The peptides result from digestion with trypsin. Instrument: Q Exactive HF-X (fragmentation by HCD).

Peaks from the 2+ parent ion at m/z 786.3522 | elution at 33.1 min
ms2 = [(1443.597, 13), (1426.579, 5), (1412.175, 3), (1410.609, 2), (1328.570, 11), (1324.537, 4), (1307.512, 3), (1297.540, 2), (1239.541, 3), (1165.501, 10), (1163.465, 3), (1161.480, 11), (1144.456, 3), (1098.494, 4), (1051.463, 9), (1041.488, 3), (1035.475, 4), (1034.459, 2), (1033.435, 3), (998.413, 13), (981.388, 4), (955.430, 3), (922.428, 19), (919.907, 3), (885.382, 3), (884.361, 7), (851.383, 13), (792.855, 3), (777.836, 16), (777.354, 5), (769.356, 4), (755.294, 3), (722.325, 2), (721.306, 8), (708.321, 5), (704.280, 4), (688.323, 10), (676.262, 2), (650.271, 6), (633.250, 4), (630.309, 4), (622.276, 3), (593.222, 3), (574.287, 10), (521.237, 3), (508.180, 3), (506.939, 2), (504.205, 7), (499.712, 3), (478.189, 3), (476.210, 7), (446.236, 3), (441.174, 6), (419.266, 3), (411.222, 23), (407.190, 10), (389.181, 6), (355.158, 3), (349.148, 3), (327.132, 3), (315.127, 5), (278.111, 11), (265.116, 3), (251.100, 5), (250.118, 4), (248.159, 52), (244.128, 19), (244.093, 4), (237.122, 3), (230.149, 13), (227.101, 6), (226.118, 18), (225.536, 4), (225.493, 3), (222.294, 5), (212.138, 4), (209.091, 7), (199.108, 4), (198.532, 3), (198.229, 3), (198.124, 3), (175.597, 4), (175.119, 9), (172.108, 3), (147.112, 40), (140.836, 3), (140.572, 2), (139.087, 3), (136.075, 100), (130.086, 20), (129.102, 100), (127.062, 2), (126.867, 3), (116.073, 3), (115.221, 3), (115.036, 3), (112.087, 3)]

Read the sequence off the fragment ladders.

Precursor m/z 786.3522, charge 2+, neutral mass 1570.690 Da.

y ions read from the C-terminal end; the starting point is water plus a proton (19.018):
y1 147.112: +128.094 = K
y2 248.159: +101.047 = T
y3 411.222: +163.063 = Y
y4 574.287: +163.065 = Y
y5 688.323: +114.036 = N
y6 851.383: +163.060 = Y
y7 922.428: +71.045 = A
y8 1051.463: +129.035 = E
y9 1165.501: +114.038 = N
y10 1328.570: +163.069 = Y
y11 1443.597: +115.027 = D
Taking the last y ion from MH+ leaves 128.10 = K

b series from the N-terminal end, starting value H+ (1.007):
b2 244.128: +243.121 = maybe D + K, or G + W, or R + S; order not shown
b3 407.190: +163.062 = Y
b4 521.237: +114.047 = N
b5 650.271: +129.034 = E
b6 721.306: +71.035 = A
b7 884.361: +163.055 = Y
b8 998.413: +114.052 = N
b9 1161.480: +163.067 = Y
b10 1324.537: +163.057 = Y
From the end of the b ladder to the whole peptide (MH+, less water): 229.15 = maybe K + T; order not shown

Match = KDYNEAYNYYTK, mass (calc.) = 1570.694 Da.

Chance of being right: 99%
Annotation: 136.075 -> Y immonium | 129.102 -> y1-H2O | 248.159 -> y2 | 147.112 -> y1 | 411.222 -> y3 | 130.086 -> y1-NH3 | 922.428 -> y7 | 244.128 -> b2 | 226.118 -> b2-H2O | 777.836 -> precursor-NH3(2+) | 230.149 -> y2-H2O | 851.383 -> y6 | 998.413 -> b8 | 1443.597 -> y11 | 278.111 -> internal YN | 1161.480 -> b9 | 1328.570 -> y10 | 688.323 -> y5 | 1165.501 -> y9 | 574.287 -> y4 | 407.190 -> b3 | 1051.463 -> y8 | 721.306 -> b6 | 504.205 -> b4-NH3 | 884.361 -> b7 | 227.101 -> b2-NH3 | 441.174 -> internal YNY | 650.271 -> b5 | 389.181 -> b3-H2O | 315.127 -> internal NEA | 777.354 -> precursor-H2O(2+) | 1426.579 -> y11-NH3 | 1324.537 -> b10 | 250.118 -> internal YN-CO | 633.250 -> b5-NH3 | 244.093 -> internal NE | 704.280 -> b6-NH3 | 981.388 -> b8-NH3 | 478.189 -> internal YNEA | 1144.456 -> b9-NH3 | 622.276 -> a5 | 521.237 -> b4 | 1307.512 -> b10-NH3 | 237.122 -> internal YT-CO | 349.148 -> internal AYN | 265.116 -> internal YT | 499.712 -> b8(2+) | 327.132 -> internal YY | 1034.459 -> y8-NH3